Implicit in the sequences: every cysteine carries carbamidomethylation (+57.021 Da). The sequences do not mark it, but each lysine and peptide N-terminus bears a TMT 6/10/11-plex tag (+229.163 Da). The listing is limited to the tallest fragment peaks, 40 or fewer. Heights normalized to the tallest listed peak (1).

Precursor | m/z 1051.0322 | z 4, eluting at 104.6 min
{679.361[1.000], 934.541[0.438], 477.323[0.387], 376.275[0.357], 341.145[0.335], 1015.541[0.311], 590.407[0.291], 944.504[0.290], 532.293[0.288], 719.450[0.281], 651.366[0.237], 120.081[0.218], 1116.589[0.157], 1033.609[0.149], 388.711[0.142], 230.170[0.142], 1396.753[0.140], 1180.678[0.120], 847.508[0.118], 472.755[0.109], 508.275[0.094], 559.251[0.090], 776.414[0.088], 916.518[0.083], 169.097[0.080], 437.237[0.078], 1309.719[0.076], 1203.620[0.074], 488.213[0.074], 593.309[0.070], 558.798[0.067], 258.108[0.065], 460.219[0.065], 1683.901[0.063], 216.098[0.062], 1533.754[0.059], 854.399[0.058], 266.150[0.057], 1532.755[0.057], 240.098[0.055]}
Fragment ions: 679.361 b4; 934.541 y6; 477.323 y2; 376.275 y1; 341.145 internal PAGD; 1015.541 b8; 590.407 y3; 944.504 b7; 532.293 b3; 719.450 y4; 651.366 a4; 120.081 F immonium; 1116.589 b9; 1033.609 y7; 230.170 tag ion; 1396.753 y10; 1180.678 y8; 847.508 y5; 559.251 internal PAGDFA; 776.414 b5; 169.097 internal PA; 1309.719 y9; 1203.620 b10; 488.213 internal PAGDF; 258.108 internal EQ; 460.219 internal TNFP; 1683.901 y13; 216.098 internal TN; 1533.754 b15 isotope; 266.150 internal PPA; 1532.755 b15; 240.098 internal EQ-H2O
Candidate: STNFPPAATSGGSGAVEQAPAGDFASSLSEFVSQELTK
Probability correct: 99%
Runners-up: none
Modifications: only the fixed ones; Formula: C178[13C]8H288N44[15N]2O64; Mass error: +2.2 ppm; Share of listed intensity explained: 90%; Bond coverage: 19 of 37; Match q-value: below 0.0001; Source protein: LD07532p (wal, Q7KLW5); Location: 179-216; Residues the ladder does not order: S1-N3, P6-A7, G11-A15, V16-A25, S26-L28

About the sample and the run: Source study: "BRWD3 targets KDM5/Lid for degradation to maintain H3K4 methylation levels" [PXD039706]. The sample is from Drosophila melanogaster. Experimental condition: material: embryos; time: 18-24 h after egg laying; extract: anti-HA immunoprecipitation; mixed conditions: BRWD3-HA IP and Oregon-R control IP, 3 replicates each. Proteins were digested with trypsin. Spectra were recorded on Orbitrap Fusion using HCD fragmentation.